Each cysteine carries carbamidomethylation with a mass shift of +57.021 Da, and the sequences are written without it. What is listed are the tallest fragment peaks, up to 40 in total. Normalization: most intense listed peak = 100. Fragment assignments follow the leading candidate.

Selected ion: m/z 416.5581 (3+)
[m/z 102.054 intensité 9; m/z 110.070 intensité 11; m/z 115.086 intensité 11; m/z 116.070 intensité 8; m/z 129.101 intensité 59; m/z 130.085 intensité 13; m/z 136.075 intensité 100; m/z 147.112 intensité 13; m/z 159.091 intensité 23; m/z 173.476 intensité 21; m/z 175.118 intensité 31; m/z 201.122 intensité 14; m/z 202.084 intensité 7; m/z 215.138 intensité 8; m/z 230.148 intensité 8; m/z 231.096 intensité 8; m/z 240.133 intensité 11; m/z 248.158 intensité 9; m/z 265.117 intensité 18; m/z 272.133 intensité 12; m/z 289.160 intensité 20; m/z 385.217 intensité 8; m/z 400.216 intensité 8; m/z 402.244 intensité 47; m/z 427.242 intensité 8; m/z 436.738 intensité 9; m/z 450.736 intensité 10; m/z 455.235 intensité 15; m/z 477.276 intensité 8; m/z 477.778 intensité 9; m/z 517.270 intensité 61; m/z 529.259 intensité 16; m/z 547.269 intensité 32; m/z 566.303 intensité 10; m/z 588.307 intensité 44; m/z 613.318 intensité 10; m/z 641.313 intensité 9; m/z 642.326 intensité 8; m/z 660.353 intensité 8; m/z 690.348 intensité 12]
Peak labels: 175.118 is y1 +R; 289.160 is y2 +N; 402.244 is y3 +L; 517.270 is y4 +D; 588.307 is y5 +A; 547.269 is b5; 660.353 is b6 +I; 272.133 is y2-NH3; 385.217 is y3-NH3; 400.216 is b4-H2O; 529.259 is b5-H2O; 102.054 is immonium E
Top hit: STKTEIADLNR
How sure: very high
Mods: none
Elemental formula: C51H90N16O20
Theoretical neutral mass: 1246.6517 Da
Explained intensity: 40%
Bond coverage: 6 of 10
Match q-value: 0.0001
Residues whose order the peaks leave open: S1-E5

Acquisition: The sample was sourced from Labeo rohita. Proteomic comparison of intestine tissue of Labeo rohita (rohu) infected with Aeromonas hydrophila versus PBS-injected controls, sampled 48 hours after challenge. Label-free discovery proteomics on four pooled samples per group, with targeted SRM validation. Conditions of this sample: material: intestine tissue; treatment: vehicle (PBS injection); time: 48 hours post infection. The protease used was trypsin. How were the spectra acquired? On Orbitrap Fusion, using HCD.